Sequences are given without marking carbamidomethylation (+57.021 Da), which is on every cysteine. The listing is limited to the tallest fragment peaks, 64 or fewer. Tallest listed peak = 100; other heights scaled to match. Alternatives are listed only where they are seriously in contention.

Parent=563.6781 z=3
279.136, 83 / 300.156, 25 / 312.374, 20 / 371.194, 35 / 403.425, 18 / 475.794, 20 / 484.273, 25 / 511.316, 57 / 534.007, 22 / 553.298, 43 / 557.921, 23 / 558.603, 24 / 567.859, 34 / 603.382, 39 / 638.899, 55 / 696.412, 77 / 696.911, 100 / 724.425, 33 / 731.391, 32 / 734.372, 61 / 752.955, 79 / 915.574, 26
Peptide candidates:
- ALLDAALALLPAGARPR, 99%
Modified residues: none | Elemental formula: C76H133N23O20 | Calculated monoisotopic mass: 1688.0097 Da | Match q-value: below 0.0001 | Protein: Non-ribosomal peptide synthase (MXAN_4595, Q1D3L0) | Residues: 572-588 | Taxon: Myxococcus xanthus | Measured neutral mass: 1688.012 Da
Marked peaks: {"internal LDA": 300.156, "internal LDAA": 371.194, "y9++": 475.794, "b5+": 484.273, "y10++": 511.316, "y11++": 567.859, "y12++": 603.382, "y13++": 638.899, "y14++": 696.412, "y14++ iso1": 696.911, "y7+": 724.425, "y15++": 752.955}

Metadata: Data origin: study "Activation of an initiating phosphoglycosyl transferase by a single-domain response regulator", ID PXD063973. Organism of origin: Myxococcus xanthus DK 1622. Conditions of this sample: strain: DK1622 background; material: cells. Protease for the digest: trypsin. Fragment spectra were generated by HCD and measured on Orbitrap Exploris 480.